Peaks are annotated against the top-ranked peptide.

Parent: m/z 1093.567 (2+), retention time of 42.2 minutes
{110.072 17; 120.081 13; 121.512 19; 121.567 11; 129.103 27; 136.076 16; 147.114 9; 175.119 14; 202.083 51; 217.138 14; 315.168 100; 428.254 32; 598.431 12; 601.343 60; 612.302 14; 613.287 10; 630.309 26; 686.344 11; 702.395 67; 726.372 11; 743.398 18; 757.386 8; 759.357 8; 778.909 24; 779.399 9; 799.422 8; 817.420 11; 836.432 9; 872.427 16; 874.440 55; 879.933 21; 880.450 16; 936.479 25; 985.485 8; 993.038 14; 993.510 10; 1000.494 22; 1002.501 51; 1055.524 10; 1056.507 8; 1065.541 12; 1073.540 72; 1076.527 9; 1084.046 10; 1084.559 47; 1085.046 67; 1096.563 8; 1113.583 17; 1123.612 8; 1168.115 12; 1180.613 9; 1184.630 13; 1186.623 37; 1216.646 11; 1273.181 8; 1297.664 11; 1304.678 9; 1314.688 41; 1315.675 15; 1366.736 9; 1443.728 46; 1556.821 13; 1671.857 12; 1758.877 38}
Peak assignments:
147.114: y1
601.343: y5
702.395: y6
817.420: y7
874.440: y8
1002.501: y9
1073.540: y10
1186.623: y11
1314.688: y12
1443.728: y13
1556.821: y14
778.909: y14(2+)
1671.857: y15
836.432: y15(2+)
1758.877: y16
879.933: y16(2+)
936.479: y17(2+)
993.038: y18(2+)
202.083: b2
315.168: b3
428.254: b4
630.309: b6
743.398: b7
872.427: b8
1000.494: b9
1113.583: b10
1184.630: b11
129.103: y1-18
799.422: y7-18
985.485: y9-17
1055.524: y10-18
1056.507: y10-17
1297.664: y12-17
612.302: b6-18
613.287: b6-17
726.372: b7-17
1096.563: b10-17
1084.559: parent-18(2+)
1085.046: parent-17(2+)
Leading candidate: SNLISDIEQLAQGDTPSNRK
How sure: high
Mods: none | Theoretical neutral mass: 2185.0975 Da | Matched intensity: 80% | Backbone bonds with an ion: 15 of 19 | Source protein: ABC transporter ATPase subunit (MMP0272, Q6M0J8) | Residues: 43-62 | Observed mass: 2185.119 Da

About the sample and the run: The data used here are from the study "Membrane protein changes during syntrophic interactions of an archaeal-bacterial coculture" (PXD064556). Species in the dataset: Nitratidesulfovibrio vulgaris str. Hildenborough and Methanococcus maripaludis S2. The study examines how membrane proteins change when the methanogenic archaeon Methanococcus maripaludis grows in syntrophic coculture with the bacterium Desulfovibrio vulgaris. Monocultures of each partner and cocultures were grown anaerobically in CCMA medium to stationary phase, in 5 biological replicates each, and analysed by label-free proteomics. Sample conditions: material: whole cells; medium: CCMA medium, anaerobic, 37 °C; time: stationary phase. Proteins were digested with trypsin. The fragmentation method was HCD, and the measurements were made on Orbitrap Exploris 480.